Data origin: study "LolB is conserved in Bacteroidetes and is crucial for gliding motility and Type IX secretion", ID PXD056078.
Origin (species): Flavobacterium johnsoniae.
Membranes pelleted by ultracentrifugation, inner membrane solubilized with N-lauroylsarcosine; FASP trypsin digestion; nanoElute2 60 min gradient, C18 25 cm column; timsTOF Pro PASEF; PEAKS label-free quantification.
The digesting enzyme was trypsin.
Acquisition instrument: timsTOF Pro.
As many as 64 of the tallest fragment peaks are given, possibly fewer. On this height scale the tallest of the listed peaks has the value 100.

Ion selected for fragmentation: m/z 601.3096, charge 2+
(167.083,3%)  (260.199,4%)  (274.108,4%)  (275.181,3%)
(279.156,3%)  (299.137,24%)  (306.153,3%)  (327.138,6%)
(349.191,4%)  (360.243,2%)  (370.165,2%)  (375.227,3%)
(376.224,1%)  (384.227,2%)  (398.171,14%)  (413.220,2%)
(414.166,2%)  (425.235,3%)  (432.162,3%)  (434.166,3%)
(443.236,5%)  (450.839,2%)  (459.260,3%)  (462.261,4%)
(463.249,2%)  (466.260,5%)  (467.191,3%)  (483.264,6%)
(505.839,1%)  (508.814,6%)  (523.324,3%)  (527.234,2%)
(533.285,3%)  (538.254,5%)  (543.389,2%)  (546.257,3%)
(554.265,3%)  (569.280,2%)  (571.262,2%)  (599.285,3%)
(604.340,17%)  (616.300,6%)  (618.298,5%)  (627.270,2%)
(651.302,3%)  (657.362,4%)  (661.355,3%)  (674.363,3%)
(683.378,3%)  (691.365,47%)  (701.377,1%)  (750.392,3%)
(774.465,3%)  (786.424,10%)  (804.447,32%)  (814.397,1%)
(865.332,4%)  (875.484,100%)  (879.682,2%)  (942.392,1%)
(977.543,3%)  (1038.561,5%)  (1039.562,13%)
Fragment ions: 260.199: y2 +LK | 375.227: y3 +D | 462.261: y4 +S | 533.285: y5 +A | 604.340: y6 +A | 691.365: y7 +S | 804.447: y8 +L | 875.484: y9 +A | 1038.561: y10 +Y | 327.138: b2 +YY | 398.171: b3 +A | 786.424: y8-H2O | 651.302: b6-H2O | 299.137: a2 | 274.108: int(ASD)
Top candidate: YYALSAASDLK
Probability correct: 0.99
Mods: none
Precursor error: +1.7 ppm
Explained intensity: 65%
Bonds covered: 9 of 10
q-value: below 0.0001
Protein match: DUF6377 domain-containing protein (SAMN05444388_104195, A0A1M5MJG4)
Position in protein: 252-262
Organism: Flavobacterium johnsoniae
Neutral mass: 1200.605 Da
Order not shown by the fragments: L10-K11